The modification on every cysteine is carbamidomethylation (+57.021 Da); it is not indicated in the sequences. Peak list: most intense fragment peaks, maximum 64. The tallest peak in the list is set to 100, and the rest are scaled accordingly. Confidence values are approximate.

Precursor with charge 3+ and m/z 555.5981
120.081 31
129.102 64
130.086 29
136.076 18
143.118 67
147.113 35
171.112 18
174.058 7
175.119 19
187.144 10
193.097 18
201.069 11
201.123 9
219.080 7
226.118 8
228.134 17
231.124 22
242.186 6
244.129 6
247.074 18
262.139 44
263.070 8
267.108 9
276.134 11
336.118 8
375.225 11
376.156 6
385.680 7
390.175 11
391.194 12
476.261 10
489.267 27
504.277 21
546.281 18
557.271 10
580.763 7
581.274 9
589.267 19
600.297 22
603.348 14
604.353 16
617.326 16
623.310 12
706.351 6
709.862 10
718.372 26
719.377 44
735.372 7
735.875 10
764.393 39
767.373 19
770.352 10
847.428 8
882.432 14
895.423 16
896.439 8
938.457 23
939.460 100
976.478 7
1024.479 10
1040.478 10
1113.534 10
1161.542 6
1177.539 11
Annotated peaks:
- 147.113: y1 +K
- 262.139: y2 +D
- 375.225: y3 +L
- 489.267: y4 +N
- 617.326: y5 +Q
- 764.393: y6 +F
- 895.423: y7 +M
- 1024.479: y8 +E
- 1161.542: y9 +H
- 581.274: y9^2
- 263.070: b2 +M[+15.9949]D
- 376.156: b3 +L
- 770.352: b6 +KHE
- 385.680: b6^2
- 129.102: y1-H2O
- 130.086: y1-NH3
- 244.129: y2-H2O
- 600.297: y5-NH3
- 706.351: b6-CH4SO
- 390.175: int(FQN)
- 120.081: immonium F
Top candidate: M[+15.9949]DLKHEMFQNLDK 95%
Mods: oxidation on M1; Mass error: +1.6 ppm; Matched intensity: 36%; Bond coverage: 11 of 12; Neutral mass: 1663.772 Da; Order not shown by the fragments: M1-D2
Likely co-fragmented peptide: GIGYDVLTDR, 2+, precursor 554.79. Ions: b2 171.112, y1 175.119, b3 228.134, y3 391.194, y4 504.277, y5 603.348, y6 718.372, y8 938.457

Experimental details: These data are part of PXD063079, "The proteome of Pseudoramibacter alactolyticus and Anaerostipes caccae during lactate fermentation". The study's record names Anaerostipes caccae and Pseudoramibacter alactolyticus. Sample conditions: material: cells; time: mid-exponential phase. Digestion of the proteins employed trypsin. Instrument and fragmentation method: Q Exactive, HCD.